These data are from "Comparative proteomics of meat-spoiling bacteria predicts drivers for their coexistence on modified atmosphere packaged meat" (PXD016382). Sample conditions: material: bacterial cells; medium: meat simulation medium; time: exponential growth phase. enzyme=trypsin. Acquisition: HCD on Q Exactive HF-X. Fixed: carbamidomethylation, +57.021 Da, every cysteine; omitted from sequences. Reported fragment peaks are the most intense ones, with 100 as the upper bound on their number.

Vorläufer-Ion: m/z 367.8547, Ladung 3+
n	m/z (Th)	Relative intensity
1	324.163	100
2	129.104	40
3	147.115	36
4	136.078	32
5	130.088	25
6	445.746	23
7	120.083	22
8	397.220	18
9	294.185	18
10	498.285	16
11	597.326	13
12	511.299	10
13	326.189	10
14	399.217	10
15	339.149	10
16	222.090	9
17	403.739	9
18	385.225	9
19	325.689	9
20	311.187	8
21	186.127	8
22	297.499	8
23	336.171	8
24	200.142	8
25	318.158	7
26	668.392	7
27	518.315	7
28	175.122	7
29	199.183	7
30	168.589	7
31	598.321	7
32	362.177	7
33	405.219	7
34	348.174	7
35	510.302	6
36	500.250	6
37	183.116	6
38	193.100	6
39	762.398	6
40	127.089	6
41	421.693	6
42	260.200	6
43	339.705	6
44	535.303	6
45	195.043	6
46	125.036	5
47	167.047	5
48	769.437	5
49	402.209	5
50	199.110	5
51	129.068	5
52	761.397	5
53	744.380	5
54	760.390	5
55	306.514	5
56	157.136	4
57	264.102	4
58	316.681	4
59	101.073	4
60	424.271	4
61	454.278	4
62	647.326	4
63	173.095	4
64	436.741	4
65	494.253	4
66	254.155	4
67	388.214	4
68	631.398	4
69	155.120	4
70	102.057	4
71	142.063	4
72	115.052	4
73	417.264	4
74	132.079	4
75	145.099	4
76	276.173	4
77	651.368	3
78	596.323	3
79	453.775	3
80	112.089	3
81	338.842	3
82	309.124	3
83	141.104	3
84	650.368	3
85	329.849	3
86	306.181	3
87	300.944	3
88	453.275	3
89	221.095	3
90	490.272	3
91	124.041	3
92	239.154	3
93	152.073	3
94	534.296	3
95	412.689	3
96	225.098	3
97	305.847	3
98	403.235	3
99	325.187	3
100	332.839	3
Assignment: NN[Ammonia-loss]PDRVEFK, fair; or N[Ammonia-loss]NPDRVEFK, speculative
Neutral mass: 1100.542 Da
Peaks accounted for, assuming the first: y1 147.115; y2 294.185; y5++ 339.705; y6++ 397.220; y7++ 445.746; y7+++ 297.499; y8++ 494.253; b3 309.124; y1-H2O 129.104; y1-NH3 130.088; y2-H2O 276.173; y3-H2O 405.219; y6-H2O++ 388.214; y7-H2O++ 436.741; b2-NH3 195.043; precursor-NH3+++ 362.177; int(RVE) 385.225; int(DRVE) 500.250; int(PDRVEF) 744.380; immonium E 102.057; immonium R-NH3 112.089; immonium F 120.083